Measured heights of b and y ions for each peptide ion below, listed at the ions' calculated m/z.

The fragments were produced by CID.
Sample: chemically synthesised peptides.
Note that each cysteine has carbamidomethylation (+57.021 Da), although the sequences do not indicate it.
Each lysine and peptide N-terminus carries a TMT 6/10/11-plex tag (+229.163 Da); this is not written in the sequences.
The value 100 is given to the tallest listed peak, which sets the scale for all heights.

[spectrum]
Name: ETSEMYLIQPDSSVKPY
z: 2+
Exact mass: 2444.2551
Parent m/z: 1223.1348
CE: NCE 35
- 359.21 (2) "b1",
- 460.26 (2) "b2",
- 547.29 (1) "b3",
- 636.39 (7) "y3",
- 676.34 (17) "b4",
- 735.46 (3) "y4",
- 807.38 (18) "b5",
- 822.49 (2) "y5",
- 885.47 (6) "y13(2+)",
- 909.52 (23) "y6",
- 970.44 (26) "b6",
- 1024.55 (5) "y7",
- 1044.03 (100) "y16(2+)",
- 1083.52 (40) "b7",
- 1121.60 (49) "y8",
- 1132.60 (3) "b16(2+)",
- 1196.61 (42) "b8",
- 1249.66 (8) "y9",
- 1324.67 (33) "b9",
- 1362.75 (10) "y10",
- 1475.83 (6) "y11",
- 1536.75 (6) "b11",
- 1638.89 (2) "y12",
- 1809.88 (1) "b14"

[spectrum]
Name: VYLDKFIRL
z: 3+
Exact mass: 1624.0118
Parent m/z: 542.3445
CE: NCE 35
- 288.20 (2) "y2",
- 329.24 (6) "b1",
- 401.29 (1) "y3",
- 453.31 (100) "y5(2+)",
- 492.30 (6) "b2",
- 510.82 (4) "y6(2+)",
- 548.36 (2) "y4",
- 567.37 (3) "y7(2+)",
- 605.39 (3) "b3",
- 612.87 (41) "b6(2+)",
- 648.90 (25) "y8(2+)",
- 669.42 (39) "b7(2+)",
- 720.41 (67) "b4"

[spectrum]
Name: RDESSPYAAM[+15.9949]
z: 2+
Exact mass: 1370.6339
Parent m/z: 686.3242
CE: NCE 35
- 237.09 (2) "y2",
- 308.13 (1) "y3",
- 402.71 (1) "b5(2+)",
- 501.30 (6) "b2",
- 532.76 (6) "b7(2+)",
- 568.24 (25) "y5",
- 603.80 (49) "b9(2+)",
- 630.34 (4) "b3",
- 655.28 (100) "y6",
- 717.37 (1) "b4",
- 804.40 (3) "b5",
- 1064.52 (3) "b7",
- 1135.56 (3) "b8",
- 1206.60 (3) "b9"

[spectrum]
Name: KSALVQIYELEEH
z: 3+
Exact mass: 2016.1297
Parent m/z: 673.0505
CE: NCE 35
- 285.12 (4) "y2",
- 337.73 (2) "b2(2+)",
- 373.25 (7) "b3(2+)",
- 414.16 (2) "y3",
- 429.79 (12) "b4(2+)",
- 479.33 (11) "b5(2+)",
- 527.25 (6) "y4",
- 530.75 (2) "y8(2+)",
- 543.36 (50) "b6(2+)",
- 587.43 (2) "b1",
- 599.90 (33) "b7(2+)",
- 656.29 (3) "y5",
- 681.43 (17) "b8(2+)",
- 745.95 (100) "b9(2+)",
- 802.49 (43) "b10(2+)",
- 819.35 (7) "y6",
- 858.58 (6) "b4",
- 867.02 (75) "b11(2+)",
- 931.54 (85) "b12(2+)",
- 932.44 (20) "y7",
- 957.65 (7) "b5",
- 1060.49 (2) "y8",
- 1085.71 (2) "b6",
- 1159.56 (2) "y9",
- 1198.79 (3) "b7",
- 1361.86 (1) "b8"

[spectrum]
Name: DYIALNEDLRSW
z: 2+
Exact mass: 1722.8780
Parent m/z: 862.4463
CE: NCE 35
- 292.13 (2) "y2",
- 345.20 (59) "b1",
- 448.23 (2) "y3",
- 508.26 (15) "b2",
- 552.28 (2) "y9(2+)",
- 561.31 (100) "y4",
- 608.82 (1) "y10(2+)",
- 621.34 (15) "b3",
- 676.34 (12) "y5",
- 690.35 (3) "y11(2+)",
- 692.38 (18) "b4",
- 716.89 (29) "b10(2+)",
- 760.40 (65) "b11(2+)",
- 805.38 (26) "y6",
- 919.51 (13) "b6",
- 1032.51 (7) "y8",
- 1048.55 (10) "b7",
- 1103.55 (13) "y9",
- 1163.58 (83) "b8",
- 1216.63 (7) "y10",
- 1276.66 (6) "b9",
- 1379.70 (80) "y11"

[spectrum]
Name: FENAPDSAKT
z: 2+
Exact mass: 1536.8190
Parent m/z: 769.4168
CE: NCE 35
- 377.24 (15) "b1",
- 477.32 (10) "y2",
- 506.28 (30) "b2",
- 516.78 (7) "y8(2+)",
- 548.36 (7) "y3",
- 620.32 (36) "b3",
- 635.39 (93) "y4",
- 691.36 (62) "b4",
- 709.89 (83) "b9(2+)",
- 750.42 (7) "y5",
- 788.41 (1) "b5",
- 847.47 (74) "y6",
- 903.44 (100) "b6",
- 918.51 (22) "y7",
- 990.47 (5) "b7",
- 1032.55 (33) "y8",
- 1061.51 (9) "b8",
- 1161.59 (17) "y9"

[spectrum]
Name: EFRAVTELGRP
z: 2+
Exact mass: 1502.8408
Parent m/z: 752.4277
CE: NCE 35
- 329.19 (2) "y3",
- 359.21 (5) "b1",
- 442.28 (18) "y4",
- 467.27 (1) "b6(2+)",
- 499.79 (2) "y9(2+)",
- 531.79 (5) "b7(2+)",
- 571.32 (3) "y5",
- 573.32 (59) "y10(2+)",
- 588.33 (4) "b8(2+)",
- 616.85 (9) "b9(2+)",
- 662.38 (9) "b3",
- 672.37 (14) "y6",
- 694.90 (100) "b10(2+)",
- 733.42 (3) "b4",
- 771.44 (3) "y7",
- 832.49 (4) "b5",
- 842.47 (9) "y8",
- 933.54 (1) "b6",
- 998.57 (1) "y9",
- 1062.58 (20) "b7",
- 1145.64 (2) "y10",
- 1175.66 (2) "b8",
- 1232.68 (3) "b9"

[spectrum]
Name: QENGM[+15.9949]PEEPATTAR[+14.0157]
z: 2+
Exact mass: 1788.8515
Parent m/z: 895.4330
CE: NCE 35
- 260.17 (1) "y2",
- 358.23 (14) "b1",
- 361.22 (2) "y3",
- 380.20 (1) "y7(2+)",
- 444.72 (2) "y8(2+)",
- 462.27 (3) "y4",
- 487.27 (29) "b2",
- 533.30 (1) "y5",
- 601.31 (17) "b3",
- 630.36 (100) "y6",
- 652.30 (1) "y12(2+)",
- 658.34 (18) "b4",
- 716.82 (3) "y13(2+)",
- 759.40 (39) "y7",
- 805.37 (73) "b5",
- 888.44 (4) "y8",
- 985.49 (100) "y9",
- 1031.47 (21) "b7",
- 1132.53 (6) "y10",
- 1160.51 (61) "b8",
- 1189.55 (14) "y11",
- 1303.59 (17) "y12",
- 1328.60 (3) "b10",
- 1429.65 (4) "b11",
- 1432.64 (9) "y13",
- 1530.69 (2) "b12",
- 1601.73 (9) "b13"

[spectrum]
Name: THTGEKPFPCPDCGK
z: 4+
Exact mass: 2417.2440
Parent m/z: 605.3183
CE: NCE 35
- 297.17 (4) "y3(2+)",
- 313.68 (1) "b4(2+)",
- 371.55 (4) "b6(3+)",
- 376.28 (6) "y1",
- 378.20 (2) "b5(2+)",
- 403.21 (63) "y5(2+)",
- 433.30 (26) "y2",
- 452.93 (18) "b8(3+)",
- 468.28 (3) "b2",
- 485.28 (5) "b9(3+)",
- 531.75 (38) "y7(2+)",
- 538.62 (100) "b10(3+)",
- 555.29 (4) "y10(3+)",
- 556.83 (41) "b6(2+)",
- 569.32 (2) "b3",
- 570.97 (2) "b11(3+)",
- 593.33 (24) "y3",
- 651.00 (3) "y13(3+)",
- 653.81 (19) "y9(2+)",
- 662.66 (43) "b13(3+)",
- 678.89 (67) "b8(2+)",
- 681.67 (7) "b14(3+)",
- 708.35 (8) "y4",
- 727.41 (1) "b9(2+)",
- 755.39 (4) "b5",
- 805.41 (35) "y5",
- 807.43 (72) "b10(2+)",
- 832.44 (1) "y10(2+)",
- 913.47 (9) "b12(2+)",
- 965.44 (2) "y6",
- 1062.49 (1) "y7"

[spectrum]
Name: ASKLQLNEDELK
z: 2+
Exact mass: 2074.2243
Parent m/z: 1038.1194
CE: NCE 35
- 301.21 (1) "b1",
- 376.28 (28) "y1",
- 388.24 (2) "b2",
- 489.36 (30) "y2",
- 550.37 (2) "b6(2+)",
- 607.39 (2) "b7(2+)",
- 618.40 (87) "y3",
- 671.91 (4) "b8(2+)",
- 729.42 (30) "b9(2+)",
- 733.43 (26) "y4",
- 745.50 (28) "b3",
- 793.94 (22) "b10(2+)",
- 844.50 (11) "y10(2+)",
- 850.49 (8) "b11(2+)",
- 858.58 (26) "b4",
- 862.47 (11) "y5",
- 888.02 (40) "y11(2+)",
- 976.51 (28) "y6",
- 986.64 (36) "b5",
- 1089.60 (23) "y7",
- 1099.72 (22) "b6",
- 1213.77 (15) "b7",
- 1217.66 (17) "y8",
- 1330.74 (22) "y9",
- 1342.81 (22) "b8",
- 1457.84 (100) "b9",
- 1586.88 (25) "b10",
- 1688.00 (2) "y10",
- 1699.96 (24) "b11",
- 1775.03 (7) "y11"

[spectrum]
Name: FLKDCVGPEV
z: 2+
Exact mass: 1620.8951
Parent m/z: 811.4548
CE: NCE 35
- 344.18 (5) "y3",
- 377.24 (5) "b1",
- 401.20 (5) "y4",
- 490.32 (4) "b2",
- 500.27 (1) "y5",
- 561.82 (33) "b5(2+)",
- 611.36 (31) "b6(2+)",
- 639.87 (40) "b7(2+)",
- 660.30 (10) "y6",
- 688.39 (9) "b8(2+)",
- 752.92 (100) "b9(2+)",
- 775.33 (1) "y7",
- 847.58 (5) "b3",
- 962.61 (30) "b4",
- 1122.64 (4) "b5",
- 1132.59 (6) "y8",
- 1221.71 (10) "b6",
- 1245.67 (6) "y9",
- 1278.73 (10) "b7"

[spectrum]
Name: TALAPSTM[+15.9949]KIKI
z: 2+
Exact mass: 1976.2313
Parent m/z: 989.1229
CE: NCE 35
- 331.22 (11) "b1",
- 402.26 (28) "b2",
- 489.36 (14) "y2",
- 515.34 (61) "b3",
- 586.38 (100) "b4",
- 602.44 (6) "y3",
- 604.40 (1) "y6(2+)",
- 683.43 (2) "b5",
- 688.40 (3) "b9(2+)",
- 696.44 (24) "y8(2+)",
- 731.96 (14) "y9(2+)",
- 744.95 (9) "b10(2+)",
- 770.46 (5) "b6",
- 788.50 (5) "y10(2+)",
- 824.02 (11) "y11(2+)",
- 871.51 (8) "b7",
- 923.58 (53) "b11(2+)",
- 959.70 (12) "y4",
- 1018.54 (2) "b8",
- 1106.74 (4) "y5",
- 1207.78 (4) "y6",
- 1294.82 (3) "y7",
- 1375.80 (3) "b9",
- 1391.87 (91) "y8",
- 1462.91 (25) "y9",
- 1488.89 (7) "b10",
- 1575.99 (5) "y10",
- 1647.03 (4) "y11"